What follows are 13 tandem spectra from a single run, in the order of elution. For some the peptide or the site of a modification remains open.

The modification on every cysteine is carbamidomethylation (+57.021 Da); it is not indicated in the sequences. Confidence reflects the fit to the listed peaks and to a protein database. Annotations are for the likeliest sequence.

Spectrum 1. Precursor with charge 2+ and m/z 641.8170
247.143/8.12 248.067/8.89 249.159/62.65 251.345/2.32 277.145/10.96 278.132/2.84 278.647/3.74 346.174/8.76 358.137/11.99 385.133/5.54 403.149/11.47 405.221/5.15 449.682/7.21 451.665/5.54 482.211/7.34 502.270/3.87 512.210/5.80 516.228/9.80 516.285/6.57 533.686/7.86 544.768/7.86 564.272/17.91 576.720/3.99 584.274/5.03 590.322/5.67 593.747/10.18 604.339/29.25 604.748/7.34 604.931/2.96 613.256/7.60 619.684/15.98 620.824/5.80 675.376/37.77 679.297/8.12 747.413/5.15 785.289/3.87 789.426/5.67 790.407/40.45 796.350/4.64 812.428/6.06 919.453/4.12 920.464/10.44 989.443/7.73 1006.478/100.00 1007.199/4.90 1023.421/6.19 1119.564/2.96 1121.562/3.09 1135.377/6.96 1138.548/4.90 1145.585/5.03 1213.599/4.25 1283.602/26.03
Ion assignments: none made
Leading candidate: unassigned

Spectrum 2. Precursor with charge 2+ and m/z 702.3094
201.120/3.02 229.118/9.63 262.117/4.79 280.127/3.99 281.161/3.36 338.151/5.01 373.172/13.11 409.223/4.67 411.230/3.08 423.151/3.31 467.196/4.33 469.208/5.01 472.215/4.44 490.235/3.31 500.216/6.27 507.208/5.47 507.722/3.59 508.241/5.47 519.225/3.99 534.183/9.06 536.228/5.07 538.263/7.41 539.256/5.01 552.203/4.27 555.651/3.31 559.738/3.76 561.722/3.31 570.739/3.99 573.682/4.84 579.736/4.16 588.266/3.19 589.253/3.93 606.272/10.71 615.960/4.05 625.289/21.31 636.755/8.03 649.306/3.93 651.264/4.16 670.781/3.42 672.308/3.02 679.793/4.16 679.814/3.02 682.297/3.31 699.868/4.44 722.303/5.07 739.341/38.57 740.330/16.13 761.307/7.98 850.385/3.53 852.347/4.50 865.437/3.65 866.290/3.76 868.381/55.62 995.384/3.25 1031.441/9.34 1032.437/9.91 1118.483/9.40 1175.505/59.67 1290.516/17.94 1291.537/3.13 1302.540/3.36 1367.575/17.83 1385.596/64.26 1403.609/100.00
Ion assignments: none made
Leading candidate: none found

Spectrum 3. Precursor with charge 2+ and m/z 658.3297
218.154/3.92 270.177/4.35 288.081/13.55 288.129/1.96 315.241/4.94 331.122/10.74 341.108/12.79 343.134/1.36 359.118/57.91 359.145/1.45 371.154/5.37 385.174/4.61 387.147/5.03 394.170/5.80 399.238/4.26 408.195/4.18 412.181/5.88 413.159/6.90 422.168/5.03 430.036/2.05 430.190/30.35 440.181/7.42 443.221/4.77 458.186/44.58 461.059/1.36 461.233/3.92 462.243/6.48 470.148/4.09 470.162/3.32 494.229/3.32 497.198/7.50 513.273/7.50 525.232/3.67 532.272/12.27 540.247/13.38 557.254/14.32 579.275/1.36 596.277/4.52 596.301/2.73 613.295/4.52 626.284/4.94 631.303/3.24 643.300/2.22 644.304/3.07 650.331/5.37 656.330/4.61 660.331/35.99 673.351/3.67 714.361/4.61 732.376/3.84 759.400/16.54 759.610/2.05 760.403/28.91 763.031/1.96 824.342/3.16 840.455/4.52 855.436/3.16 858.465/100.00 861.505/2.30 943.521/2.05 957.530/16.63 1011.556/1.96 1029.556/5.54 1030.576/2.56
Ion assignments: none made
Leading candidate: unknown

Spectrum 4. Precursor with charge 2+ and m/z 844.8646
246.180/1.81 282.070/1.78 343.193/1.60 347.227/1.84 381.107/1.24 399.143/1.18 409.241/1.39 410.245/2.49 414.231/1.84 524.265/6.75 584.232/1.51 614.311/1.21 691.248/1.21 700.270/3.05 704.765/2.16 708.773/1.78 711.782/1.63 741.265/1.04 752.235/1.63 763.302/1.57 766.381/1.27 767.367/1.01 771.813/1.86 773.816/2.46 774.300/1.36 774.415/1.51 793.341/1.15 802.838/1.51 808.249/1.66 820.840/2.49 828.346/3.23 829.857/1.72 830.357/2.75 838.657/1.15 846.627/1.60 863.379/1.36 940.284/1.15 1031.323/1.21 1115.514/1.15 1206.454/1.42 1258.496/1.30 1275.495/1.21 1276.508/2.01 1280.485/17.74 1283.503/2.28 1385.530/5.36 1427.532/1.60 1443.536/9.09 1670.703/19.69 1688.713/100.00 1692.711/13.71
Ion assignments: none made
Leading candidate: unassigned

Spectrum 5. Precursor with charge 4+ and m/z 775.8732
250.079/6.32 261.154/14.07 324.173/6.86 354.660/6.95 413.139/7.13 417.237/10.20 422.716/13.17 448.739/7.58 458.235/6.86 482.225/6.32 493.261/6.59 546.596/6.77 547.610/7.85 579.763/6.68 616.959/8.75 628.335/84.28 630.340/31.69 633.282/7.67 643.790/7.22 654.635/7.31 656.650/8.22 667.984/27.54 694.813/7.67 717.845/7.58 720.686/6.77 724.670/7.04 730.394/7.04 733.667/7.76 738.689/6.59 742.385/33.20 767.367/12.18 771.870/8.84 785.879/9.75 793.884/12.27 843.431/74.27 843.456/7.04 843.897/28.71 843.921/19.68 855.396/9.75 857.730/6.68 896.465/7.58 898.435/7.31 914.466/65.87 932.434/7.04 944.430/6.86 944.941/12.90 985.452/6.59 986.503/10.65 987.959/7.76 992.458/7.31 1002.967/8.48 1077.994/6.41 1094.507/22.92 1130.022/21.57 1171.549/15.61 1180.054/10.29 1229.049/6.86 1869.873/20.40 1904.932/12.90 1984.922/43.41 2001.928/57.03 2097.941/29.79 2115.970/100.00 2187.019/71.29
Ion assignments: none made
Leading candidate: no reliable match

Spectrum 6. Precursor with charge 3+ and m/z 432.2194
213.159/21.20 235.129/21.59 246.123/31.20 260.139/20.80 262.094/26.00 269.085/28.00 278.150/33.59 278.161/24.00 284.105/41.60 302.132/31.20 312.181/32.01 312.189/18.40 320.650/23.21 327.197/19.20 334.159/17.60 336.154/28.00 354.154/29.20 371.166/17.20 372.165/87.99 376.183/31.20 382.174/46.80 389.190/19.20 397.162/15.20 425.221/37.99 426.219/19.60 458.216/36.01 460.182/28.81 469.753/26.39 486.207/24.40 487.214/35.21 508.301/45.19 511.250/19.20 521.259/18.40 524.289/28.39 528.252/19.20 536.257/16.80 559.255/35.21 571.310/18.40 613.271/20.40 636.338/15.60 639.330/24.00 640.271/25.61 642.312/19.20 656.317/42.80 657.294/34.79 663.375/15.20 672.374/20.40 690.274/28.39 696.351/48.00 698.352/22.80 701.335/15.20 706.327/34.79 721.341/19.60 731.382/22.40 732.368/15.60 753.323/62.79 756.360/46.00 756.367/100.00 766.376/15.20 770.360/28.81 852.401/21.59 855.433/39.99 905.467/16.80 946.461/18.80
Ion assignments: none made
Leading candidate: no peptide assigned
Seems to contain ions of: AYHNLGNVFMK/3 at m/z 431.88, with 372.165 -> b3; 425.221 -> y3; 486.207 -> b4; 524.289 -> y4; 656.317 -> b6; 770.360 -> b7

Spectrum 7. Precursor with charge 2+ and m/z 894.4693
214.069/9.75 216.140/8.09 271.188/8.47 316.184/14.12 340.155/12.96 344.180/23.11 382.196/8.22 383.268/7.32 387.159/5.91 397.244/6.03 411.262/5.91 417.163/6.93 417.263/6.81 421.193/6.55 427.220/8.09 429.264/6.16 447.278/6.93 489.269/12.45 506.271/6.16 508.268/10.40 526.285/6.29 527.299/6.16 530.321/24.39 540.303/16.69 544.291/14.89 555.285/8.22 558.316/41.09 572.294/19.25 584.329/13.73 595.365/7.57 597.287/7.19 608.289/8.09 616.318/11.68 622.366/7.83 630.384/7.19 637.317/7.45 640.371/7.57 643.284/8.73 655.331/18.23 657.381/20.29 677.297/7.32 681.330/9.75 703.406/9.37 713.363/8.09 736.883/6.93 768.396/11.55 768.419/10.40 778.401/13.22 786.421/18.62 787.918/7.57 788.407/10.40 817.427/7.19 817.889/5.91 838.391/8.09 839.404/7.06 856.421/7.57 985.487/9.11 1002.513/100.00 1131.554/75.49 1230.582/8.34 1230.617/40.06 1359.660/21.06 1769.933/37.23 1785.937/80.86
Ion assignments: none made
Leading candidate: no confident match

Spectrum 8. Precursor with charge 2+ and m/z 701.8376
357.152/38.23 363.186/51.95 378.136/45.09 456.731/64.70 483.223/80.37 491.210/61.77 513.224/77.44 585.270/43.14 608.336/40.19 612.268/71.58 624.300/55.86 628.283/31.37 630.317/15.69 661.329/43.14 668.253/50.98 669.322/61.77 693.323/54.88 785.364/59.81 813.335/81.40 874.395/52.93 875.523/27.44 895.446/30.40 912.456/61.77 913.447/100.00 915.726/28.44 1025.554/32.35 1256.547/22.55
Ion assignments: none made
Leading candidate: no reliable match

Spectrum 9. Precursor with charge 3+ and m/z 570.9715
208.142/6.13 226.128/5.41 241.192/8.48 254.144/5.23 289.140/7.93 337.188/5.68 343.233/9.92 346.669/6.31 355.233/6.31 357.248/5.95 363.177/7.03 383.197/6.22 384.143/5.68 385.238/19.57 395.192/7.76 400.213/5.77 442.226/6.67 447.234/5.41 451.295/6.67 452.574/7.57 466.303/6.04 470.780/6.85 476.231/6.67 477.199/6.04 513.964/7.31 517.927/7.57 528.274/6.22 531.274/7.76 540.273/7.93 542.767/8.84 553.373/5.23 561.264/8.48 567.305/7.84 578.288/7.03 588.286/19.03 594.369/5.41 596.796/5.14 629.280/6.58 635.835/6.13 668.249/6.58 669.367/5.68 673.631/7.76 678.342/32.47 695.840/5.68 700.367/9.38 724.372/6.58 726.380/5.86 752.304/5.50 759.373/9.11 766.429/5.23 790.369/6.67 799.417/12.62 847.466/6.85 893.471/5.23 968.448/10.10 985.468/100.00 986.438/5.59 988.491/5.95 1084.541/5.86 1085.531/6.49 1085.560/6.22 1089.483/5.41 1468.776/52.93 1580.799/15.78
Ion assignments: none made
Leading candidate: unidentified

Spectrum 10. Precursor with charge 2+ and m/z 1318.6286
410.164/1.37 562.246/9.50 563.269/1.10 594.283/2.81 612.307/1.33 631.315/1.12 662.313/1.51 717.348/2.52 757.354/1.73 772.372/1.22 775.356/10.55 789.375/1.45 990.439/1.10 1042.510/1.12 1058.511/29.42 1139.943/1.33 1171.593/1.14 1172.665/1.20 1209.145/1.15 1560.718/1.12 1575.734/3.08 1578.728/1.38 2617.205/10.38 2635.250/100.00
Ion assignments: 594.283 -> b10-H2O++; 1058.511 -> b9; 1560.718 -> y12-H2O; 1575.734 -> b13; 1578.728 -> y12
Leading candidate: NIDKKSNEEFLQEVM[Oxidation]TYQEFK [0.50]
Probably co-isolated: DLTTAGASASDIMNNIPSVNVDQDGK/2 at m/z 1317.12, with 562.246 -> y5; 775.356 -> y7; 990.439 -> b11; 1171.593 -> y11

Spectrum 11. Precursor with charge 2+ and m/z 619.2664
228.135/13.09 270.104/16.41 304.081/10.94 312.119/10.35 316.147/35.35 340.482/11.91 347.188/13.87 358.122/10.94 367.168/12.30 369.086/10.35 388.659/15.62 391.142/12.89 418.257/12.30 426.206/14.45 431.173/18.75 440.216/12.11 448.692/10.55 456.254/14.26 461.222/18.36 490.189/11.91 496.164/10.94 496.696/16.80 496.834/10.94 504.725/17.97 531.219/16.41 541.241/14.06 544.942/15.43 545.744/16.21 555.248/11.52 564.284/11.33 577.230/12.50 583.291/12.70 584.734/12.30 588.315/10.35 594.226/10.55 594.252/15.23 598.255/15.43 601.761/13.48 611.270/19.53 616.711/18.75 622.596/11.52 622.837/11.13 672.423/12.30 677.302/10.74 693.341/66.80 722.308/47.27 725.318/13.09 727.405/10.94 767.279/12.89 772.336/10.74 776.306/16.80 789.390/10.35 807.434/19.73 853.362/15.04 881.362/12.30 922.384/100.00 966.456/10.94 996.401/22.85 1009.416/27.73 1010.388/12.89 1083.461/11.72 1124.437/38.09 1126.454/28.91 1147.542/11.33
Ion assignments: 316.147 -> y3-NH3; 776.306 -> b7; 1124.437 -> y10
Leading candidate: IGDDM[Oxidation]DIEEGK [0.50]

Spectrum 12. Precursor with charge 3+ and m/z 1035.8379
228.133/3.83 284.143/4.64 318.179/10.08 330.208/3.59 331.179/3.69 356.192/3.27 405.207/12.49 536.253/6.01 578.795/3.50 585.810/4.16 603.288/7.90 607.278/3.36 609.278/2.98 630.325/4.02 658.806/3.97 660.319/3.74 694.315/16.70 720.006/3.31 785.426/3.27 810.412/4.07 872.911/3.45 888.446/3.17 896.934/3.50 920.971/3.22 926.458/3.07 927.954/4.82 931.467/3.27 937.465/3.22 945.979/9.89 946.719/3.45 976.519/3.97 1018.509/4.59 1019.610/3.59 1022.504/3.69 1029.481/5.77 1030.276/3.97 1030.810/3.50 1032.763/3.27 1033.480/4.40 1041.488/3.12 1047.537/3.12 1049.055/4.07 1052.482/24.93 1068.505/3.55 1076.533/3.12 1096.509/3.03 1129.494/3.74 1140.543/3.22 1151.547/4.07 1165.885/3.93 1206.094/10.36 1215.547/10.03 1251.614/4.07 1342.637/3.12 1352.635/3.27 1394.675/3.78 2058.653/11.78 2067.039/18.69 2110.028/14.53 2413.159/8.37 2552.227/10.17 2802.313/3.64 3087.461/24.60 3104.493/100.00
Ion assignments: none made
Leading candidate: not identified
Seems to contain ions of: LKEQMASMTANIASLNSVYGGMLSAMSNKG/3 at m/z 1035.50, with 318.179 -> y3; 405.207 -> y4; 536.253 -> y5; 630.325 -> b5; 694.315 -> y7; 1052.482 -> y11; 1215.547 -> y12; 2110.028 -> b20

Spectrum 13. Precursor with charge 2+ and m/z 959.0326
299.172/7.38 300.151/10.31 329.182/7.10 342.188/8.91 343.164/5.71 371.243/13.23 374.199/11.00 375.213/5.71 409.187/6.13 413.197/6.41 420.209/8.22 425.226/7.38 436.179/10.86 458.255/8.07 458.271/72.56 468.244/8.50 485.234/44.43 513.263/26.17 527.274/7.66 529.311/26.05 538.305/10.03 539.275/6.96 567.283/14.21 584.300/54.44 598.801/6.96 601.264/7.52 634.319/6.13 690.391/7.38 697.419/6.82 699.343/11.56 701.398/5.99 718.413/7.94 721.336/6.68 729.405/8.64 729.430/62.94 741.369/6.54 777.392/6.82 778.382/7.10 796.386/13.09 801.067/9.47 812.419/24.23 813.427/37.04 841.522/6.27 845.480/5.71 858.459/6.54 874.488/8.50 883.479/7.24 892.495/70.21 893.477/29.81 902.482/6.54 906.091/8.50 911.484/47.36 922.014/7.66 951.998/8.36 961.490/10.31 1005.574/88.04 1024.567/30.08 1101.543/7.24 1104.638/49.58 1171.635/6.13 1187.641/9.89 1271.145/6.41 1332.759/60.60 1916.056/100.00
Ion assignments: none made
Leading candidate: no confident match
Seems to contain ions of: ADLGQVDLVIYSLASPVR/2 at m/z 958.53, with 371.243 -> y3; 458.271 -> y4; 485.234 -> b5; 529.311 -> y5; 584.300 -> b6; 729.430 -> y7; 812.419 -> b8; 911.484 -> b9; 1005.574 -> y9; 1024.567 -> b10; 1104.638 -> y10; 1332.759 -> y12

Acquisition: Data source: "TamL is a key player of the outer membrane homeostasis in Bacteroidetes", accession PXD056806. This one is from Flavobacterium johnsoniae. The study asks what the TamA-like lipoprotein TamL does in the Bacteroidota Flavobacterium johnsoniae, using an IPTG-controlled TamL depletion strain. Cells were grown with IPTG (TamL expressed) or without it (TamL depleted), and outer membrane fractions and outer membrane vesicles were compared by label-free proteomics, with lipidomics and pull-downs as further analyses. Sample details: medium: CYE medium. Protease used: trypsin. Instrument used: timsTOF Pro.